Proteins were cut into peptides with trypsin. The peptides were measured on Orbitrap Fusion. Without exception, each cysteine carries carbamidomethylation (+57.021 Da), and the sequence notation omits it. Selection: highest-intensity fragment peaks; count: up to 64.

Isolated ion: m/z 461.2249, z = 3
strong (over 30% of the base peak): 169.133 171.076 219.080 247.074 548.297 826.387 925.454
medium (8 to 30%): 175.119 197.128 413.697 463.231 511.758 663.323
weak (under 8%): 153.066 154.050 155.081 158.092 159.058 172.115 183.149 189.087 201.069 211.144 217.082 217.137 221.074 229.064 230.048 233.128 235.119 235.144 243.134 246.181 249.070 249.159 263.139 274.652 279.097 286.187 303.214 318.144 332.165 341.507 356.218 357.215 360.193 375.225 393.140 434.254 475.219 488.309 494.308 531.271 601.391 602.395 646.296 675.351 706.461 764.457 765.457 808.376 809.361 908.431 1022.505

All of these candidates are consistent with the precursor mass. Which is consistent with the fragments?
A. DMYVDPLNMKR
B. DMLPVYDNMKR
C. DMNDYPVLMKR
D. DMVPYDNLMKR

Final answer: B, DMLPVYDNMKR. Match counts for b and y ions: 6 for A, 14 for B, 4 for C and 4 for D.

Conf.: 99%
Fragment annotation:
826.39  y6
219.08  a2
169.13  int PV-28
247.07  b2
925.45  y7
548.30  y4
197.13  int PV
663.32  y5
511.76  y8^2
175.12  y1
413.70  y6^2
463.23  y7^2
809.36  y6-17
341.51  y8^3
211.14  int LP
531.27  y4-17
393.14  int YDN
303.21  y2
235.14  int VY-28
1022.51  y8
183.15  int LP-28
434.25  y3
475.22  int PVYD
229.06  b2-18
286.19  y2-17
646.30  y5-17
279.10  int YD
332.17  y5^2
908.43  y7-17
360.19  int PVY
808.38  y6-18
158.09  y1-17
263.14  int VY
274.65  y4^2